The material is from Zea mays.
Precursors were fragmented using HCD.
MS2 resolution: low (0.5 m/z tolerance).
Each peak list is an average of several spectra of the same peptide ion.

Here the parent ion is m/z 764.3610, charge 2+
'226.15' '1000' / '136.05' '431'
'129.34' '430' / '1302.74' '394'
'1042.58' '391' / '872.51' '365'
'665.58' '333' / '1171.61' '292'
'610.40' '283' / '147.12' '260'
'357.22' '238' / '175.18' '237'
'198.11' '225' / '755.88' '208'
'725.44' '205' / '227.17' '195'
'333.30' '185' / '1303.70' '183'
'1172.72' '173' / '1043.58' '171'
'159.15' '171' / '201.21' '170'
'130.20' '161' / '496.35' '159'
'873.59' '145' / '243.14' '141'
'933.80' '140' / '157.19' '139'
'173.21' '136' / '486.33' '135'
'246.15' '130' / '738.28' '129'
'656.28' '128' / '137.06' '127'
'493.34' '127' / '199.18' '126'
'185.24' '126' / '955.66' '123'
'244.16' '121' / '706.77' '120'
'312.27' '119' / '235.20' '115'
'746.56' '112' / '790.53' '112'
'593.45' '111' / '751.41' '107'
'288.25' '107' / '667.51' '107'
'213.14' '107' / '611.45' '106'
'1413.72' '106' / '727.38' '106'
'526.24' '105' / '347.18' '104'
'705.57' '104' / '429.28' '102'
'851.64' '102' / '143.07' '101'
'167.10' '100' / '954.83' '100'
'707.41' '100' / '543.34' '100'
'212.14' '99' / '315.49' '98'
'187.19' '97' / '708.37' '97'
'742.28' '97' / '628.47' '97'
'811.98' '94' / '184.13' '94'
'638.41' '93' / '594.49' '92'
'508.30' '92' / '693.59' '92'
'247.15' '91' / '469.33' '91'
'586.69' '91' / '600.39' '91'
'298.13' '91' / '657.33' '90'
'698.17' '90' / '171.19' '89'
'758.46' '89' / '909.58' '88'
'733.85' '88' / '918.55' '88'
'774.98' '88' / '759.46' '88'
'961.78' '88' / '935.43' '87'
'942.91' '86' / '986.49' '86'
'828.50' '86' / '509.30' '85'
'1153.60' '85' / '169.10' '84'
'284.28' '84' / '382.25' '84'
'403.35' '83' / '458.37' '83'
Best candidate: PQMEGIFDNYSVK
Est. probability: 0.99
Elemental formula: C68H102N16O22S
Monoisotopic mass: 1526.7075 Da
Residues the ladder does not order: P1-Q2
Annotation:
ion	m/z
imm Y	136.05
y1	147.12
a2	198.11
b2	226.15
y2	246.15
y3	333.30
b3	357.22
a4	458.37
b4-NH3	469.33
b4	486.33
y8++	493.34
y4	496.35
b5-NH3	526.24
b5	543.34
y5	610.40
y5 isotope	611.45
b6-H2O	638.41
b6	656.28
y6	725.44
y7	872.51
y7 isotope	873.59
b8	918.55
y9	1042.58
y9 isotope	1043.58
y10-H2O	1153.60
y10	1171.61
y10 isotope	1172.72
y11	1302.74
y11 isotope	1303.70
y12-NH3	1413.72